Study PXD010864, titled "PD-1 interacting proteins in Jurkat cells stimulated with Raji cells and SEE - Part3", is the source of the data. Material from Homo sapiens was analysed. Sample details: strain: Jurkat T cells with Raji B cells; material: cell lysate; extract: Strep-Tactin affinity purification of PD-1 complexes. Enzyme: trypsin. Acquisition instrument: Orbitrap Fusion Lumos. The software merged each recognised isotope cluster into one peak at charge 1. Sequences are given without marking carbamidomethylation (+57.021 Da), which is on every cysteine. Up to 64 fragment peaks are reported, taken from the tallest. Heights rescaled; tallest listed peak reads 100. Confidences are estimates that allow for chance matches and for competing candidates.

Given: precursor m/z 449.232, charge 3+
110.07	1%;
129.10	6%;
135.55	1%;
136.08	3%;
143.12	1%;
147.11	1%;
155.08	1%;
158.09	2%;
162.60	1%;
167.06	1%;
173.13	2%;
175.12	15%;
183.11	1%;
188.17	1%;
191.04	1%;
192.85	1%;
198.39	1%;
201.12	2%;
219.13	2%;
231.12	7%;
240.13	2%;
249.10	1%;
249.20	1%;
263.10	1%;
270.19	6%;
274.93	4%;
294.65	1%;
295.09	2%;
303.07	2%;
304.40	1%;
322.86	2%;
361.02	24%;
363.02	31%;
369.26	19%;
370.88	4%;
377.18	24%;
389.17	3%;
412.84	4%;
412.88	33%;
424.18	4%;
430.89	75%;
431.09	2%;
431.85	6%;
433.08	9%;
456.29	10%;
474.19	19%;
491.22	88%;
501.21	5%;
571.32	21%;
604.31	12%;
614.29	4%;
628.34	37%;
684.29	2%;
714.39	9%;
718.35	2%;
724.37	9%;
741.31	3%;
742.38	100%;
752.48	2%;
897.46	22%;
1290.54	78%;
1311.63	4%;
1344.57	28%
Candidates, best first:
1) RLVSDGNINSDR (confidence 99%)
Formula: C53H92N20O21; Intensity explained: 48%; Bonds covered: 9 of 11; Protein: Spectrin beta chain, non-erythrocytic 1 (SPTBN1, Q01082); Residues: 1234-1245; Neutral mass: 1344.674 Da
Identified fragments:
110.07	1% [?];
129.10	6% [?];
135.55	1% [?];
136.08	3% [?];
143.12	1% [?];
147.11	1% [?];
155.08	1% [?];
158.09	2% [y1-17];
162.60	1% [?];
167.06	1% [?];
173.13	2% [?];
175.12	15% [y1];
183.11	1% [?];
188.17	1% [?];
191.04	1% [?];
192.85	1% [?];
198.39	1% [?];
201.12	2% [?];
219.13	2% [?];
231.12	7% [?];
240.13	2% [?];
249.10	1% [?];
249.20	1% [?];
263.10	1% [?];
270.19	6% [b2];
274.93	4% [?];
294.65	1% [?];
295.09	2% [?];
303.07	2% [?];
304.40	1% [?];
322.86	2% [?];
361.02	24% [?];
363.02	31% [?];
369.26	19% [b3];
370.88	4% [?];
377.18	24% [y3];
389.17	3% [?];
412.84	4% [?];
412.88	33% [?];
424.18	4% [?];
430.89	75% [?];
431.09	2% [?];
431.85	6% [?];
433.08	9% [?];
456.29	10% [b4];
474.19	19% [y4-17];
491.22	88% [y4];
501.21	5% [?];
571.32	21% [b5];
604.31	12% [y5];
614.29	4% [?];
628.34	37% [b6];
684.29	2% [?];
714.39	9% [a7];
718.35	2% [y6];
724.37	9% [b7-18];
741.31	3% [?];
742.38	100% [b7];
752.48	2% [?];
897.46	22% [?];
1290.54	78% [?];
1311.63	4% [?];
1344.57	28% [?]